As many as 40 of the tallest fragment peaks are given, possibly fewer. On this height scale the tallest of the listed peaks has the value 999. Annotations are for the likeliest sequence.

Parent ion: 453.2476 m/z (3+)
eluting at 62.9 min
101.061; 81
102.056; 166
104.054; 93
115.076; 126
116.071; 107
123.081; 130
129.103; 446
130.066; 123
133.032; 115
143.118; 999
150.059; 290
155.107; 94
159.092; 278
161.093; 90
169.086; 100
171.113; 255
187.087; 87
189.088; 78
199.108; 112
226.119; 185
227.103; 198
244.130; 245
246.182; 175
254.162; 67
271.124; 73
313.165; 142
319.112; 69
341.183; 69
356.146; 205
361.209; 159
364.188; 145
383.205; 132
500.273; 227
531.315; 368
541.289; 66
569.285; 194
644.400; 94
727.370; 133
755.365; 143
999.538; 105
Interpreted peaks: y2 +KV at 246.182, y3 +D at 361.209, y5 +GL at 531.315, y6 +L at 644.400, y9 +PEE at 999.538, y9^2+ at 500.273, b2 +GI at 171.113, b4-18 at 341.183, a2 at 143.118, int(PEE) at 356.146, immonium E at 102.056
Interpretation: GISTPEELGLDKV
Confidence: almost certain
Chemical formula: C59H100N14O22
Cleavages seen: 6 of 12
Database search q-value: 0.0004
Taxon: Mus musculus
Observed mass: 1356.721 Da

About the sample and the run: The sample was prepared from Mus musculus. Peptidome map of seven metabolically active mouse tissues (liver, muscle, ileum, brain, pancreas, epididymal and subcutaneous fat) from four diabetes-research mouse groups: leptin receptor-deficient db/db versus db/+ on C57BL/KS, and C57BL/6J on low-fat versus high-fat diet, with 12 animals per group. The data were used to train a machine learning model that ranks candidate bioactive peptides, some of which were then tested for function. The sample: material: brain; strain: C57BL/KS; genotype: Lepr db/+; health: lean control; time: age 15 weeks. Digestion protocol: none (no protease). Fragmentation | HCD.